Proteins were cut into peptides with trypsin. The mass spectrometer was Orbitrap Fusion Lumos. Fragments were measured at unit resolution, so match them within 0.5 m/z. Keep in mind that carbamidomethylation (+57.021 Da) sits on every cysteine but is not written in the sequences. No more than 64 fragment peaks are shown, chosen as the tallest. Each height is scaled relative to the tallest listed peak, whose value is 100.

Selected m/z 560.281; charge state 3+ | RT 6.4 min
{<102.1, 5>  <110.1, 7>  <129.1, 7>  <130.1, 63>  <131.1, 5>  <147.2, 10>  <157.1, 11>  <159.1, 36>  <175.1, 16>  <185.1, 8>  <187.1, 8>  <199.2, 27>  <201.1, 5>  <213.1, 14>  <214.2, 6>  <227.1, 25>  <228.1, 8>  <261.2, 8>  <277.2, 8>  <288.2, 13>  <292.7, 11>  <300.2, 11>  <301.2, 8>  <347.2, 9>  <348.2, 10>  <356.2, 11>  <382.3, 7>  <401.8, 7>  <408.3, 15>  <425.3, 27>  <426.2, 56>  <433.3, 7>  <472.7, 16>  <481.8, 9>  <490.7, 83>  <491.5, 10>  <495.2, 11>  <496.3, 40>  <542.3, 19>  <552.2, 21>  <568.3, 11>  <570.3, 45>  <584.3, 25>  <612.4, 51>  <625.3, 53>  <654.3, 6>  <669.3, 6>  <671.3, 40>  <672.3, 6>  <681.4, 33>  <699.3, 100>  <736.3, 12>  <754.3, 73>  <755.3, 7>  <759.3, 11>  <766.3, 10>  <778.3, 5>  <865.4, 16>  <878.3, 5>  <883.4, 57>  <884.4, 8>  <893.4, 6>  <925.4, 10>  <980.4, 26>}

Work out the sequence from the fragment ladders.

From precursor m/z 560.281 and charge 3+, the neutral mass comes to 1677.821 Da.

y ions read from the C-terminal end; the starting point is water plus a proton (19.018):
y1 175.1: +156.1 = R
y2 288.2: +113.1 = L/I
y3 425.3: +137.1 = H
y4 496.3: +71.0 = A
y5 625.3: +129.0 = E
y6 754.3: +129.0 = E
y7 883.4: +129.1 = E
y8 980.4: +97.0 = P
Beyond the last y ion, up to the whole peptide (MH+): 698.4 = a gap that this step does not resolve

With a proton (1.007) as the starting point, the b ladder from the N-terminus reads:
b 426.2: +425.2 = a gap that this step does not resolve
b 612.4: +186.2 = W
b 699.3: +86.9 = S
b 925.4: +226.1 = a gap consistent with E + P, or L/I + L/I

Reading, N- to C-terminus: [gap 425.2]WSPEEEAHLR (unresolved stretches are given as masses). Read L as L or I.

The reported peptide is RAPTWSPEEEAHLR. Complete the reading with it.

425.2 = RAPT (calculated 425.239)
Total: 1677.822 Da calculated, 1677.821 Da from the precursor.

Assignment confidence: 0.99
Peaks accounted for:
175.1: y1
288.2: y2
425.3: y3
213.1: y3^2+
496.3: y4
625.3: y5
754.3: y6
883.4: y7
980.4: y8
490.7: y8^2+
426.2: b4
612.4: b5
699.3: b6
925.4: b8
157.1: y1-H2O
736.3: y6-H2O
865.4: y7-H2O
433.3: y7-H2O^2+
481.8: y8-H2O^2+
681.4: b6-H2O
129.1: a1
584.3: a5
671.3: a6
110.1: imm H
159.1: imm W
755.3: y6 M+1
884.4: y7 M+1